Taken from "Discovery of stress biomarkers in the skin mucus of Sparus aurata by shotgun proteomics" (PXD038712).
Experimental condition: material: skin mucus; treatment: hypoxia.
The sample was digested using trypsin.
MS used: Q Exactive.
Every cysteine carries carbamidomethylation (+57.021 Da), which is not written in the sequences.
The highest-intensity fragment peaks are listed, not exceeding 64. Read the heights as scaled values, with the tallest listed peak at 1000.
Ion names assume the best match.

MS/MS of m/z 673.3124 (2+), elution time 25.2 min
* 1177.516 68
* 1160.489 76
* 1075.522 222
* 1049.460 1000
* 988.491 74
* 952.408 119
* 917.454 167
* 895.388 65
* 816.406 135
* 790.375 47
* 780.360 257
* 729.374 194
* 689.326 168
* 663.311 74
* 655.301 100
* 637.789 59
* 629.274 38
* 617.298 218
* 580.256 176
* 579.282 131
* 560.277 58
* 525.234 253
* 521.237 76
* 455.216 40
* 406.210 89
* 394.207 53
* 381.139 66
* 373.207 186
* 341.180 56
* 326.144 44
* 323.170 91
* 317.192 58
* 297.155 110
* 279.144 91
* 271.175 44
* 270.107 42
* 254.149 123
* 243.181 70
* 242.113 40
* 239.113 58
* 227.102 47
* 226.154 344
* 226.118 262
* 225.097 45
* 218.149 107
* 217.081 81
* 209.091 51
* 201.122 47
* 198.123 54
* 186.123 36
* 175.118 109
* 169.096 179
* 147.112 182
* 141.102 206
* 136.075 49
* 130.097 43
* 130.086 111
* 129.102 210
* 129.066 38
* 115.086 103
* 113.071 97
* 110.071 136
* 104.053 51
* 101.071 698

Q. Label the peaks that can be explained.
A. y1 +R 175.118, y3 +AA 317.192, y6 +GGE 560.277, y7 +G 617.298, y8 +Y 780.360, y9 +D 895.388, y10 +G 952.408, y11 +P 1049.460, y11(2+) 525.234, y12 +Q 1177.516, y13(2+) +P 637.789, b2 +AP 169.096, b3 +Q 297.155, b4 +P 394.207, y12-NH3 1160.489, y12-H2O(2+) 580.256, y13-NH3(2+) 629.274, b3-H2O 279.144, a2 141.102, internal PGD 270.107, internal PQP 323.170, immonium Q 101.071, immonium Y 136.075

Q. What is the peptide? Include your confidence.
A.
  APQPGDYGGGEAAR (99%)

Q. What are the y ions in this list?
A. y1, y3, y6, y7, y8, y9, y10, y11, y12 and y13.

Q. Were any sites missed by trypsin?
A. Count: 0.